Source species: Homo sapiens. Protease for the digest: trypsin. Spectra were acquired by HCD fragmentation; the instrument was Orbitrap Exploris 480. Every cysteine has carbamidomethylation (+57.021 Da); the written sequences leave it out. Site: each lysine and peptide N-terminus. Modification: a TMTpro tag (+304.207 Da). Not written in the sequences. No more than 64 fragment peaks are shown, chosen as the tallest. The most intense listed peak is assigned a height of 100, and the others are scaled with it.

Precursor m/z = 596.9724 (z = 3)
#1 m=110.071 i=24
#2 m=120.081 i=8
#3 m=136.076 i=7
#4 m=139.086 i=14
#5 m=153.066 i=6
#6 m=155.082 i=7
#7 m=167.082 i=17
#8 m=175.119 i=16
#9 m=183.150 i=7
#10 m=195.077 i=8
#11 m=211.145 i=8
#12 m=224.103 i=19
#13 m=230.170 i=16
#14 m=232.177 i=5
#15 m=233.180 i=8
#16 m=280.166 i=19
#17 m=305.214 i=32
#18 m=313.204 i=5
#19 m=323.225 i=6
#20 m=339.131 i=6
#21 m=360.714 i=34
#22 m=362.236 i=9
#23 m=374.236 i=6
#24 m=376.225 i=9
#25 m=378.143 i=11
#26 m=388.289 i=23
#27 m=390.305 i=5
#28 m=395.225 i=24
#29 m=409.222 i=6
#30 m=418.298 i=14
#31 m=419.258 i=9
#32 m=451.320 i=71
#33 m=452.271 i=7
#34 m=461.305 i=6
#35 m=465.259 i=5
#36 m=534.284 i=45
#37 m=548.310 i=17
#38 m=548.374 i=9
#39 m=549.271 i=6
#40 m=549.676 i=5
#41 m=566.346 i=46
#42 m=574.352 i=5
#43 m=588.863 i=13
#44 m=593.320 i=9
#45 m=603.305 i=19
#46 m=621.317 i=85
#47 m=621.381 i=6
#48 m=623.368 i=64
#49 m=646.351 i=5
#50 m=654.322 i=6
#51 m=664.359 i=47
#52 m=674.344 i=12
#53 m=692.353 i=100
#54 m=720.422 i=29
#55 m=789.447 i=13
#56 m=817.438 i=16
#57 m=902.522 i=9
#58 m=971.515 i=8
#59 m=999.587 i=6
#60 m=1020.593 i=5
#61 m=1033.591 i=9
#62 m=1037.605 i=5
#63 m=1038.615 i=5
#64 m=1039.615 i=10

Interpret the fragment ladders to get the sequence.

Precursor: m/z 596.9724; charge: 3+; neutral mass: 1787.895 Da.

Series: y; read from: C-terminus; start: water plus a proton (19.018):
y1 451.320: +432.302 = K(+304.21)
y2 566.346: +115.026 = D
y3 623.368: +57.022 = G
y4 720.422: +97.054 = P
Remaining mass between the last y ion and MH+: 1068.48 = a gap that this step does not resolve

We read the b series from the N-terminus, starting from a proton (1.007):
b1 362.236: +361.229 = G with the terminal +304.21
b2 419.258: +57.022 = G
b3 534.284: +115.026 = D
b4 621.317: +87.033 = S
b5 692.353: +71.036 = A

Across the two ladders, b 692.353 to the complement of y 720.422: 377.13 = a gap that this step does not resolve

These singly charged ions give only part of the sequence: GGDSA{377.13}PGDK.

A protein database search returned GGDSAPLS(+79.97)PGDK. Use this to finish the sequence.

PLS(+79.97) weighs 377.135, for the gap of 377.13.
Its calculated mass is 1787.895 Da, and the precursor gives 1787.895.

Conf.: 99%
Fragment ions: b5 692.353 | b4 621.317 | y1 451.320 | y3 623.368 | a5 664.359 | y2 566.346 | b3 534.284 | y4²⁺ 360.714 | whole tag 305.214 | y4 720.422 | y5-H3PO4²⁺ 395.225 | b4-H2O 603.305 | y5-H3PO4 789.447 | b5-H2O 674.344 | PLS(+79.97) internal 378.143 | y6-H3PO4 902.522 | a4 593.320 | b1 362.236 | b2 419.258 | PL internal 211.145 | b8-H3PO4 971.515 | PL-CO internal 183.150 | PG internal 155.082 | y7-H3PO4 999.587